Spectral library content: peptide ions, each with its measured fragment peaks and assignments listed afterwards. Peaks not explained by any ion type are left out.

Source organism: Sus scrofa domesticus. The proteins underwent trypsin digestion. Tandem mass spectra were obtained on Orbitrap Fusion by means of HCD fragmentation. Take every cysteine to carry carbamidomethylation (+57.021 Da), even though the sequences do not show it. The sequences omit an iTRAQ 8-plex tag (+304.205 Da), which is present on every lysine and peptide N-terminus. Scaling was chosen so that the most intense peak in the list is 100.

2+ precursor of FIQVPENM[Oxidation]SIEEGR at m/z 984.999
452.275 : 100 b1
1113.518 : 78 y10-CH4SO
693.420 : 68 b3
175.120 : 40 y1
792.489 : 39 b4
565.358 : 35 b2
953.004 : 24 p-CH4SO^2+
424.279 : 24 a1
1453.729 : 24 y13-CH4SO
1177.519 : 21 y10
232.141 : 20 y2
361.185 : 17 y3
1340.651 : 17 y12-CH4SO
690.354 : 13 y6
537.367 : 11 a2
887.430 : 10 y8-CH4SO
490.229 : 10 y4
603.313 : 10 y5
665.423 : 9 a3
158.093 : 8 y1-NH3
Confidence: 0.99

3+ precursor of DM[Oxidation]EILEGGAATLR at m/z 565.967
696.313 : 100 b3
645.366 : 69 y7
420.235 : 61 b1
175.119 : 51 y1
774.409 : 51 y8
887.496 : 38 y9
809.397 : 25 b4
460.289 : 21 y4
668.318 : 17 a3
588.347 : 14 y6
389.251 : 12 y3
288.203 : 12 y2
158.093 : 12 y1-NH3
756.397 : 11 y8-H2O
271.177 : 11 y2-NH3
503.274 : 10 b2-CH4SO
531.321 : 9 y5
781.403 : 8 a4
372.222 : 7 y3-NH3
922.481 : 6 b5
186.087 : 6 internal GGA
442.274 : 6 y4-H2O
Confidence: 0.99

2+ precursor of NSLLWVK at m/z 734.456
732.452 : 100 b4
451.313 : 92 y1
619.367 : 73 b3
419.251 : 69 b1
506.283 : 48 b2
918.531 : 39 b5
550.382 : 39 y2
736.463 : 34 y3
591.372 : 29 a3
159.091 : 28 W immonium
601.357 : 27 b3-H2O
488.273 : 21 b2-H2O
1017.601 : 20 b6
890.537 : 19 a5
849.547 : 15 y4
478.287 : 14 a2
704.460 : 13 a4
715.427 : 8 b4-NH3
1049.662 : 7 y6
391.255 : 7 a1
901.509 : 5 b5-NH3
725.941 : 5 p-NH3^2+
900.517 : 5 b5-H2O
962.619 : 4 y5
300.171 : 4 internal LW
1000.561 : 3 b6-NH3
Confidence: 0.98